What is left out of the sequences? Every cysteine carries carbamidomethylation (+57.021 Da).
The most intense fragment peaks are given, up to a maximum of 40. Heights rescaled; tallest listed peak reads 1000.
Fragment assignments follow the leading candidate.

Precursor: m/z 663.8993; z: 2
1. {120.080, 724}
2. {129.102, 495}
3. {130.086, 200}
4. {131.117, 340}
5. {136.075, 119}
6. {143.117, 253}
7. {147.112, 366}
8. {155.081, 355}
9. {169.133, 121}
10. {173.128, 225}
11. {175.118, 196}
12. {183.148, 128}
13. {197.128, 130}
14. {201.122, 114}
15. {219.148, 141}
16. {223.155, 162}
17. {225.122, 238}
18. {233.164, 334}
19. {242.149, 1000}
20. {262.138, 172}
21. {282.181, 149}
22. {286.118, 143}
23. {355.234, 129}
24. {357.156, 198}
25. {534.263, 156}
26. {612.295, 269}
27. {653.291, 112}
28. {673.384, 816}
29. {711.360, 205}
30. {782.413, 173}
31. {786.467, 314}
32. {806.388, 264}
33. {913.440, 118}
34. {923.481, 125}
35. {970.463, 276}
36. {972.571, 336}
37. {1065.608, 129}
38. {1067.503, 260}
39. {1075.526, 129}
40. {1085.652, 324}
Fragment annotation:
- y_1-H2O, 129.102
- y_1-NH3, 130.086
- y_1, 147.112
- b_2-NH3, 225.122
- b_2, 242.149
- b_3, 355.234
- y_6, 673.384
- y_7, 786.467
- y_9, 972.571
- y_10, 1085.652
Call: IQLSVLPSTLQK
Assignment confidence: 90%
Modified residues: none
Formula: C60H107N15O18
Matched intensity: 40%
Backbone bonds with an ion: 5 of 11
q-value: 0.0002
Organism: Mus musculus
Observed mass: 1325.784 Da
Order not shown by the fragments: I1-Q2, S4-V5, P7-Q11
Probably mixed in: FLPGMAVGFSSSK (2+), giving y_6 612.295, y_7 711.360, y_9 913.440, y_10 970.463

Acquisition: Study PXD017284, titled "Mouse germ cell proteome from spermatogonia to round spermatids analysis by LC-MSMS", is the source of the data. In terms of species, the sample is from Mus musculus. Experimental condition: material: male germ cells; fraction: fraction 5. Enzyme used for proteolysis: trypsin. Fragmentation by HCD; spectra measured on Q Exactive HF.